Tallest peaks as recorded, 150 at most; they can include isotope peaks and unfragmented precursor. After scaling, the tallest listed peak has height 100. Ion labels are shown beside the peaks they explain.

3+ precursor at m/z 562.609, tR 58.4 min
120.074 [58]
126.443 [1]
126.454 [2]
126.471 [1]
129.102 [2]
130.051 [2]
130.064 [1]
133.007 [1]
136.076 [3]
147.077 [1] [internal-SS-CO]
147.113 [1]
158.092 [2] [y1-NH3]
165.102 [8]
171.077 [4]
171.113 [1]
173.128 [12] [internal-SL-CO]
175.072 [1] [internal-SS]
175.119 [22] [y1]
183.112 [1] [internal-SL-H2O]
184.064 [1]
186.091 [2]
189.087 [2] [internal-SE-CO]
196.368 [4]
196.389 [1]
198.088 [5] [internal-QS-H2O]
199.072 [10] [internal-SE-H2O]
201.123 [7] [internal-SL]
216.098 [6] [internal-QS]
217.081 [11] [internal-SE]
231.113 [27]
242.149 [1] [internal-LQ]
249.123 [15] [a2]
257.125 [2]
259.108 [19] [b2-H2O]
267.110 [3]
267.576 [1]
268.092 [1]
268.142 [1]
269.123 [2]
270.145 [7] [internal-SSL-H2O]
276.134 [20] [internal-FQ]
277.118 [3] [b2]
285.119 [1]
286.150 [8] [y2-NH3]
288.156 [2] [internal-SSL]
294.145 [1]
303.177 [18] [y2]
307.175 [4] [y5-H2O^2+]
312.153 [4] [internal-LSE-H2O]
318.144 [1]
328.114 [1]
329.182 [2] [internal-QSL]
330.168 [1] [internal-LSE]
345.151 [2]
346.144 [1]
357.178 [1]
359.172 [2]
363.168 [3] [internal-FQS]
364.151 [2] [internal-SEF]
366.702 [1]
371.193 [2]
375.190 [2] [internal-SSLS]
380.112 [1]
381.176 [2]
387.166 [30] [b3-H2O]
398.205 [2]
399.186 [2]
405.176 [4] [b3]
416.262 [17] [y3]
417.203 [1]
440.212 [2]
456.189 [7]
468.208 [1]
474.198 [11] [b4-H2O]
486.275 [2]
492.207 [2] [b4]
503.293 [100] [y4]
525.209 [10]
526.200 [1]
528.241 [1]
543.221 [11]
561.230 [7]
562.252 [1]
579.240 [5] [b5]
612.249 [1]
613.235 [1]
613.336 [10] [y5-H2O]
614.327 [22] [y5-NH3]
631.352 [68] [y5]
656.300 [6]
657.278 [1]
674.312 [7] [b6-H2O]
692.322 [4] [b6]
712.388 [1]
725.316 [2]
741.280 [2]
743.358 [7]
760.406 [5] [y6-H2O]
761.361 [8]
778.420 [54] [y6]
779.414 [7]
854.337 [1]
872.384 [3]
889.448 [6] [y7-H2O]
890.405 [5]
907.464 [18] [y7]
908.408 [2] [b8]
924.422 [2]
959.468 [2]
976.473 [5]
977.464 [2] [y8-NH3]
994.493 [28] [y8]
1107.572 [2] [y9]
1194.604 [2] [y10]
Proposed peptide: EFQSSLSEFQSLQR
Confidence: 99%
Close rivals: none found
Formula: C73H112N20O26 | Calculated monoisotopic mass: 1684.8057 Da | Share of listed intensity explained: 70% | Organism: Sordaria macrospora | Observed mass: 1684.805 Da

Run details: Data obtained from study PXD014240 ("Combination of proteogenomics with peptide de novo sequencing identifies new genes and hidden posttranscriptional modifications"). Organism: Sordaria macrospora. Conditions of this sample: strain: R19027 (wild type); genotype: wild type; genome: PRJNA391581; material: mycelium; time: 7 days; medium: BMM liquid medium; method: trypsin digestion, pH 8. Proteolysis: trypsin.